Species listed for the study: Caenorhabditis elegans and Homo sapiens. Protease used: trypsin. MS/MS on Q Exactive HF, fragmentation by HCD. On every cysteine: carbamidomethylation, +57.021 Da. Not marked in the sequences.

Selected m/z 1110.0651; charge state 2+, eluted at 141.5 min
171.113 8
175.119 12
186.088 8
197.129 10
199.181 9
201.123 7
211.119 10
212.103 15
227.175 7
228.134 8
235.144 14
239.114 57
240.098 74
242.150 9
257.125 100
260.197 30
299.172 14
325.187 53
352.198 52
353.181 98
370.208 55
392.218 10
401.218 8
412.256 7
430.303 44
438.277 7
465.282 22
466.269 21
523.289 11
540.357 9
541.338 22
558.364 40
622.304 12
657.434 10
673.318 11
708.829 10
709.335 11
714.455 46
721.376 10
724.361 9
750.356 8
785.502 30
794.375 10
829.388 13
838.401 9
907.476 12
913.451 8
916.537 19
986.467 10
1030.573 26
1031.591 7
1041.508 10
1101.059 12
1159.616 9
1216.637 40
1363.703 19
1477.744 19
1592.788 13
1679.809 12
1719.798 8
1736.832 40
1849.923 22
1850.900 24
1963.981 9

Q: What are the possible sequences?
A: QQILGSDNFGENMAGVQGLLK [secure]

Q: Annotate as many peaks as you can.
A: 257.125 (b(2)) | 353.181 (b(3)-17) | 240.098 (b(2)-17) | 239.114 (b(2)-18) | 370.208 (b(3)) | 352.198 (b(3)-18) | 714.455 (y(7)) | 430.303 (y(4)) | 1216.637 (y(12)) | 1736.832 (y(17)) | 558.364 (y(5)) | 260.197 (y(2)) | 785.502 (y(8)) | 1030.573 (y(10)) | 1849.923 (y(18)) | 541.338 (y(5)-17) | 465.282 (b(4)-18) | 466.269 (b(4)-17) | 916.537 (y(9)) | 1363.703 (y(13)) | 1477.744 (y(14)) | 299.172 (int. QGL) | 1592.788 (y(15)) | 1679.809 (y(16)) | 1101.059 (parent-18^2) | 523.289 (b(5)-17) | 986.467 (b(9)-17) | 657.434 (y(6)) | 724.361 (b(7)-18) | 1159.616 (y(11)) | 242.150 (int. QI) | 199.181 (int. IL-28) | 838.401 (b(8)-18) | 228.134 (int. VQ) | 171.113 (int. LG) | 1719.798 (y(17)-17) | 186.088 (int. QG) | 227.175 (int. IL) | 412.256 (int. QILG)
Probable co-eluting peptide: VYPPYNIYVSAHSDATSALQQISVVTESGTK/3 at m/z 1109.23, with 392.218 (y(4)) | 622.304 (y(6)) | 721.376 (y(7)) | 907.476 (y(9))